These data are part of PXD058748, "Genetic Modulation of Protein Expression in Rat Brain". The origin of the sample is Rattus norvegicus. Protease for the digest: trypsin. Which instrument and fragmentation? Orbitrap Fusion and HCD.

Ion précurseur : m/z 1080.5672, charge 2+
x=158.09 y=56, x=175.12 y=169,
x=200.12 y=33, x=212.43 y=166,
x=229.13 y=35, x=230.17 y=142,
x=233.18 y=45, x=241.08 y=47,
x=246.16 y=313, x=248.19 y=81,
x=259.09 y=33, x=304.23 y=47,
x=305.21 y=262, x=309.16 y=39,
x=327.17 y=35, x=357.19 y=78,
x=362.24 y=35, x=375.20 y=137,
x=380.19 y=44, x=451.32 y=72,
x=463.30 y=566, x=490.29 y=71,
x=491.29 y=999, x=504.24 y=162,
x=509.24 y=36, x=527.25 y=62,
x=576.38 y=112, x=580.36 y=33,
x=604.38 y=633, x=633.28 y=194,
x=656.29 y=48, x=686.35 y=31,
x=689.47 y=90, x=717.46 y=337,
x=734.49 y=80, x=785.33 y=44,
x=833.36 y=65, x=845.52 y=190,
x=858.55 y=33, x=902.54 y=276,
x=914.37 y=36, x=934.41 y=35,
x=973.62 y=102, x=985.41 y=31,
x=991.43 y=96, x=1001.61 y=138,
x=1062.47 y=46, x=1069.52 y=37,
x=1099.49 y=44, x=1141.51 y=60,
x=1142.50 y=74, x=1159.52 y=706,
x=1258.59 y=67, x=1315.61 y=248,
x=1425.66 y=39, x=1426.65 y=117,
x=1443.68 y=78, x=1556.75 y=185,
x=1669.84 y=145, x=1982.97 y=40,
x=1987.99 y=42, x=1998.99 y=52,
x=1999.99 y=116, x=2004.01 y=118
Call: (+304.21)-WLLQGVPAGTAEEEEAR
Probability: 99%
PTMs: a TMTpro tag on the N-terminus
Monoisotopic mass: 2159.1183 Da
Intensity explained: 81%
Backbone bonds with an ion: 15 of 16
Identified fragments:
491.29	b1
1159.52	y11
604.38	b2
463.30	a1
717.46	b3
246.16	y2
902.54	b5
305.21	cleaved tag
1315.61	y13
633.28	y5
845.52	b4
1556.75	y15
175.12	y1
504.24	y4
1669.84	y16
1001.61	b6
375.20	y3
1426.65	y14-NH3
576.38	a2
973.62	a6
991.43	y9
689.47	a3
357.19	y3-H2O
1443.68	y14
1142.50	y11-NH3
1258.59	y12
833.36	y7
527.25	internal PAGTAE
1141.51	y11-H2O
158.09	y1-NH3
241.08	internal EE-H2O
1062.47	y10
1425.66	y14-H2O
327.17	internal PAGT
934.41	y8
229.13	y2-NH3
259.09	internal EE